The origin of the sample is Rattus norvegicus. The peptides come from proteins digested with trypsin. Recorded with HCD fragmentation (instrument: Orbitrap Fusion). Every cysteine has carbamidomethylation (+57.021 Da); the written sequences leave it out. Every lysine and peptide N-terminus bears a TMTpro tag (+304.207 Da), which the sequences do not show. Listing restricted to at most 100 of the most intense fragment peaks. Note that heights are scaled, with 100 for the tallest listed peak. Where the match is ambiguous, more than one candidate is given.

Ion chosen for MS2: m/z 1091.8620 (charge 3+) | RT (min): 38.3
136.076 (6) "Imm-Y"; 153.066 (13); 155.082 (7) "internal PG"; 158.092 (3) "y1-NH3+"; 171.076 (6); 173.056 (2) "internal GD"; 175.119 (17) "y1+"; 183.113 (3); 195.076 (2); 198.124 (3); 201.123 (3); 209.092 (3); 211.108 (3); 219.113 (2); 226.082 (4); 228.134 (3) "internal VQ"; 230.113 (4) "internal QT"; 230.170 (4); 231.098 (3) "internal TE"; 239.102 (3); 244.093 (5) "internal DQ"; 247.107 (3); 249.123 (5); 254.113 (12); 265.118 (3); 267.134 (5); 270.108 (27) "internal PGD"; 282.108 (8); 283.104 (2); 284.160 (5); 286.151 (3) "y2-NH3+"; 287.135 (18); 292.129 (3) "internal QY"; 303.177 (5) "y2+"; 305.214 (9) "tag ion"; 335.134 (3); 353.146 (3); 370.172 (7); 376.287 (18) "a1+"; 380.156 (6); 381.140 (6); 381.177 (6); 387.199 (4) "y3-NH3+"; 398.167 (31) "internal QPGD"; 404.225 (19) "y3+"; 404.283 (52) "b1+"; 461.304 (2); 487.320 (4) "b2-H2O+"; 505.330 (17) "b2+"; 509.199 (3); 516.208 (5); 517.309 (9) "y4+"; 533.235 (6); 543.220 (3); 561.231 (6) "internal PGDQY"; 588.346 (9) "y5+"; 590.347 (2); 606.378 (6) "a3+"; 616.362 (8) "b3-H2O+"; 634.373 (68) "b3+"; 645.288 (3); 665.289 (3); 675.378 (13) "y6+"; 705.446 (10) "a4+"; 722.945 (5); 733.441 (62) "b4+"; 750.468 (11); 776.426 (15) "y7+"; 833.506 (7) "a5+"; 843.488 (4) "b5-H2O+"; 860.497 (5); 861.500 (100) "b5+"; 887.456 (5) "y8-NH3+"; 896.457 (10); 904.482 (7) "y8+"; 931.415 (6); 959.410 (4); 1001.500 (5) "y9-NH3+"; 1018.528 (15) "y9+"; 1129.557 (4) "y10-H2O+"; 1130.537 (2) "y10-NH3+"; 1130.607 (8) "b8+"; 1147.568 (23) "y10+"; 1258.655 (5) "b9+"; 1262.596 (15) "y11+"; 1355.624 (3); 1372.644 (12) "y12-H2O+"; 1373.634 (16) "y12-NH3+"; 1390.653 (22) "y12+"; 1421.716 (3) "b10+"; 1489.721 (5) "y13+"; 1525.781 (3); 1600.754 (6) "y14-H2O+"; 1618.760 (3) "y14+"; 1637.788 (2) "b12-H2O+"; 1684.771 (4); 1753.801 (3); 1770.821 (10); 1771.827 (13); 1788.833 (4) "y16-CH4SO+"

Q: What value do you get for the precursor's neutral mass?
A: Subtract 1.00728 from the m/z and multiply the result by 3: 3272.564 Da.

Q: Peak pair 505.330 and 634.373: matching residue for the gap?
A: The spacing of 129.043 matches glutamate (E), whose residue mass is 129.043.

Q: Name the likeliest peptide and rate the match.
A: VTEVQPGDQYSM(+15.99)EVQDENQTSAITQR, probability 90%

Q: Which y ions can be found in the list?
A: y1, y2, y3, y4, y5, y6, y7, y8, y9, y10, y11, y12, y13 and y14.

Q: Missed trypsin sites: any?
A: Zero.

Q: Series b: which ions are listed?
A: b1, b2, b3, b4, b5, b8, b9 and b10.

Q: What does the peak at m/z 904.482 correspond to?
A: m/z 904.482 represents y8+, namely the last 8 residues (QTSAITQR), charge 1+.